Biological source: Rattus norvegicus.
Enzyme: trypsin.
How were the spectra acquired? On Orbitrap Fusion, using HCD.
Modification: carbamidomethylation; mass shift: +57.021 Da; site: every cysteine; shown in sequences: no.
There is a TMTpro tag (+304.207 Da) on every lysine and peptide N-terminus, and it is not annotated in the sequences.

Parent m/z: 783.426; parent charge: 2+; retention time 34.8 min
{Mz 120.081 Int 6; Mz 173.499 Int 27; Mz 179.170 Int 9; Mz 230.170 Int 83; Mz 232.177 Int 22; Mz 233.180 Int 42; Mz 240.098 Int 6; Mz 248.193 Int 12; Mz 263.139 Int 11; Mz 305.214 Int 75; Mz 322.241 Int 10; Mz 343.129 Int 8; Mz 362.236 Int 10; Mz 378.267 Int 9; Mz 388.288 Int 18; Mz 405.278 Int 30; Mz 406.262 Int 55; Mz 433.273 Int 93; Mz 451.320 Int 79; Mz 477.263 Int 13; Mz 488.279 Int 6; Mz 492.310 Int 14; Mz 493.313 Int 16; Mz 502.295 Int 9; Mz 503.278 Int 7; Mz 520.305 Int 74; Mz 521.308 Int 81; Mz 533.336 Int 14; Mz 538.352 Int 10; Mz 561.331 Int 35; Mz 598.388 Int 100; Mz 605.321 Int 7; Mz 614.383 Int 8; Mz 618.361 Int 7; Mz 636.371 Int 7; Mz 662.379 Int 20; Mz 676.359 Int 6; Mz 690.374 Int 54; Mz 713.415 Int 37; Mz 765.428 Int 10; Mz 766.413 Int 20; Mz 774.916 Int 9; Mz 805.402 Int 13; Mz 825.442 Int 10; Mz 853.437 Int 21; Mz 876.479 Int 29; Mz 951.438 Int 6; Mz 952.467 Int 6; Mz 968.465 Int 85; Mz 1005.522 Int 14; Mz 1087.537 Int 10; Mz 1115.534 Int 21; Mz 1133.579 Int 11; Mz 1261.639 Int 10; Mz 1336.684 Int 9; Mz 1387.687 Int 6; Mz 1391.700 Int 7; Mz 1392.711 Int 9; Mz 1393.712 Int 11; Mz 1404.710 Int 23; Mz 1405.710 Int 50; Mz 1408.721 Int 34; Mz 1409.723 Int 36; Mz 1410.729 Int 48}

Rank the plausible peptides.
QQEYDFK [99%]

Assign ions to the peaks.
120.081 → F immonium
305.214 → tag ion
405.278 → a1
433.273 → b1
451.320 → y1
533.336 → a2
561.331 → b2
598.388 → y2
662.379 → a3
690.374 → b3
713.415 → y3
774.916 → parent-NH3²⁺
825.442 → a4
853.437 → b4
876.479 → y4
951.438 → b5-NH3
968.465 → b5
1005.522 → y5
1087.537 → a6
1115.534 → b6
1133.579 → y6

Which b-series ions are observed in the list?
b1, b2, b3, b4, b5 and b6.

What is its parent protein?
Lamin B2 (Lmnb2, D3ZLC1), residues 245 to 251.

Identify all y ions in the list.
y1, y2, y3, y4, y5 and y6.